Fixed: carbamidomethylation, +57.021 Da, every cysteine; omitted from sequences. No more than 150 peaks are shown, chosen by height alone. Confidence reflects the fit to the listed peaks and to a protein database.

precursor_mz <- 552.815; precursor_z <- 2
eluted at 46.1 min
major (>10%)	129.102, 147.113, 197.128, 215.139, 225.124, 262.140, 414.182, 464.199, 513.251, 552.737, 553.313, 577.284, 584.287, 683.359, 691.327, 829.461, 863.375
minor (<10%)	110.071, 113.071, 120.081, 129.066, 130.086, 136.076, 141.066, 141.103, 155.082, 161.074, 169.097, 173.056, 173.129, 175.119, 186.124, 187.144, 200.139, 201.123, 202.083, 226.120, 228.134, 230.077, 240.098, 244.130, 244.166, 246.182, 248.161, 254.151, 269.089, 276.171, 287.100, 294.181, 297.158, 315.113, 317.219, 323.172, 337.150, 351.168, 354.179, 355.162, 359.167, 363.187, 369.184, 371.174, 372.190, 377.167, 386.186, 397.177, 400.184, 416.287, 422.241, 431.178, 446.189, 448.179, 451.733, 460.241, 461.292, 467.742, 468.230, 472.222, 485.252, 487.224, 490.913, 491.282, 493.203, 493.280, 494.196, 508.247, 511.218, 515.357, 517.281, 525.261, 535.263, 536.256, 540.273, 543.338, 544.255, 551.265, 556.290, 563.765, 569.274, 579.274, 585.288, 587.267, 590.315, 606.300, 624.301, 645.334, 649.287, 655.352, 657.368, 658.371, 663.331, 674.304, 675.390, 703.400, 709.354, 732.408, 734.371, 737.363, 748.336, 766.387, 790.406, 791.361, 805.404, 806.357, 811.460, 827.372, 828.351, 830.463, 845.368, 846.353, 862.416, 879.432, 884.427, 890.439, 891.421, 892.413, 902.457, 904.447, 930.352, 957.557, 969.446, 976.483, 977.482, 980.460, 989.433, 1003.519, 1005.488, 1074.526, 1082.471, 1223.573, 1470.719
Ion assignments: 147.113 (y1), 246.182 (y2), 317.219 (y3), 416.287 (y4), 515.357 (y5), 675.390 (y6), 732.408 (y7), 829.461 (y8), 957.557 (y9), 276.171 (b2), 129.102 (y1-H2O), 130.086 (y1-NH3), 315.113 (PGC internal), 414.182 (PGCV internal), 513.251 (PGCVV internal), 584.287 (PGCVVA internal), 120.081 (immonium F), 585.288 (PGCVVA internal iso1), 830.463 (y8 iso1)
Rank 1: FKPGCVVAVK (99%)
PTMs: only the fixed ones | Chemical formula: C51H85N13O12S | Theoretical neutral mass: 1103.6161 Da | Intensity explained: 35% | Bonds covered: 9 of 9 | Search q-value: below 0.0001 | Observed mass: 1103.615 Da

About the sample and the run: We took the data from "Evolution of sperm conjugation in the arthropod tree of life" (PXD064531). The sample: organism: Cuerna striata; material: spermatostyles (pooled from several males); extract: SDS-PAGE gel slice, in-gel tryptic digest; fraction: gel slice 2. Digestion of the proteins employed trypsin. Acquisition instrument: Orbitrap Fusion Lumos.